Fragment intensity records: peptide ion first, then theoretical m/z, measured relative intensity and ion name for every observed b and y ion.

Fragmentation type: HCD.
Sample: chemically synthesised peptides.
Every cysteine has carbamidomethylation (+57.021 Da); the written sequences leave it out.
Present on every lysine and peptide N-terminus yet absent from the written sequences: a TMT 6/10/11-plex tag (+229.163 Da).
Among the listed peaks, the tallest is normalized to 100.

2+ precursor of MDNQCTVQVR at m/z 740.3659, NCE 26
(175.12 51) "y1+"
(274.19 4) "y2+"
(361.21 26) "b1+"
(402.25 10) "y3+"
(476.24 100) "b2+"
(501.31 7) "y4+"
(590.28 11) "b3+"
(602.36 9) "y5+"
(718.34 49) "b4+"
(762.39 10) "y6+"
(878.37 13) "b5+"
(890.45 9) "y7+"
(979.42 19) "b6+"
(1004.49 91) "y8+"
(1078.49 31) "b7+"
(1119.52 29) "y9+"
(1206.54 26) "b8+"
(1305.61 30) "b9+"

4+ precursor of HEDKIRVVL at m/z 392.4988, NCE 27
(132.10 19) "y1+"
(184.12 23) "b1++"
(231.17 4) "y2+"
(248.64 6) "b2++"
(306.15 22) "b3++"
(323.52 7) "b4+++"
(361.22 2) "b5+++"
(367.23 30) "b1+"
(413.25 48) "b6+++"
(446.27 44) "b7+++"
(478.84 24) "y6++"
(479.30 100) "b8+++"
(484.78 6) "b4++"
(486.34 5) "y4+"
(496.27 2) "b2+"
(536.36 35) "y7++"
(541.32 4) "b5++"
(599.42 8) "y5+"
(600.88 35) "y8++"

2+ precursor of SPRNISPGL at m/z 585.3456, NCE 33
(132.10 1) "y1+"
(189.12 3) "y2+"
(286.18 100) "y3+"
(317.20 21) "b1+"
(342.70 16) "b4++"
(373.21 16) "y4+"
(399.25 10) "b5++"
(442.76 46) "b6++"
(491.29 5) "b7++"
(519.80 19) "b8++"
(684.40 1) "b4+"
(797.48 2) "b5+"
(853.49 12) "y8+"
(884.52 11) "b6+"

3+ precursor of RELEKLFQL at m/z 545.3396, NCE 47
(132.10 84) "y1+"
(193.64 53) "b1++"
(258.16 50) "b2++"
(260.16 13) "y2+"
(314.70 14) "b3++"
(379.22 100) "b4++"
(386.27 58) "b1+"
(515.31 26) "b2+"
(557.85 88) "b5++"
(614.39 41) "b6++"
(628.40 20) "b3+"
(687.93 15) "b7++"
(757.44 97) "b4+"